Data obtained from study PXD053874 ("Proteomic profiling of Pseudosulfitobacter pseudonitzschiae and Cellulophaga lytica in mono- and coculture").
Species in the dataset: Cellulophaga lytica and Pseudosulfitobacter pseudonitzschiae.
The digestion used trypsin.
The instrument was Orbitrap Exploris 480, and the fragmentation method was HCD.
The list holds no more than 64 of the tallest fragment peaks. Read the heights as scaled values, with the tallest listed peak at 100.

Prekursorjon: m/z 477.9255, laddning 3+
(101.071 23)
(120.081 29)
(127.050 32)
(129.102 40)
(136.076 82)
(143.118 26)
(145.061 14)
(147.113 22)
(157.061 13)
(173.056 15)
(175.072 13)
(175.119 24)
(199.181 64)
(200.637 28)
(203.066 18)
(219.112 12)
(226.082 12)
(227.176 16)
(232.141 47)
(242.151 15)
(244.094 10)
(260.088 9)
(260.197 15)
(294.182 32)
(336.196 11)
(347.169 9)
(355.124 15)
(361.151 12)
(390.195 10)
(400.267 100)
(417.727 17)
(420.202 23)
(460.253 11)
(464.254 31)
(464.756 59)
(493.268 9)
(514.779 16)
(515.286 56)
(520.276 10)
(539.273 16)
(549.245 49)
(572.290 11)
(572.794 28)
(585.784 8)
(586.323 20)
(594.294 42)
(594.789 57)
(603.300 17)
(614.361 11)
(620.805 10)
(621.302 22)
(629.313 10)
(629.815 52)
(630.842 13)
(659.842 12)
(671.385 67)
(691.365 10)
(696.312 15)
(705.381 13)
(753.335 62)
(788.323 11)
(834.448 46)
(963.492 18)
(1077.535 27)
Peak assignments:
m/z 175.119: y1
m/z 400.267: y3
m/z 200.637: y3^2+
m/z 614.361: y5
m/z 671.385: y6
m/z 336.196: y6^2+
m/z 834.448: y7
m/z 417.727: y7^2+
m/z 963.492: y8
m/z 1077.535: y9
m/z 539.273: y9^2+
m/z 603.300: y10^2+
m/z 659.842: y11^2+
m/z 227.176: b2
m/z 594.294: y10-H2O^2+
m/z 594.789: y10-NH3^2+
m/z 199.181: a2
m/z 226.082: int NE-H2O
m/z 242.151: int LQ
m/z 244.094: int NE
m/z 101.071: imm. Q
m/z 136.076: imm. Y
Putative peptide: ILQNEYGVDPKR
Posterior probability: 0.99
Other contenders: -
Intensity explained: 43% | Backbone bonds with an ion: 9 of 11 | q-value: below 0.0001 | Stretches of unproven order: V8-D9, P10-K11
Probable second peptide in the scan: SDGFEMNR, 2+, precursor 478.20. Ions: b2 203.066, b3 260.088, y3 420.202, y4 549.245, y5 696.312, y6 753.335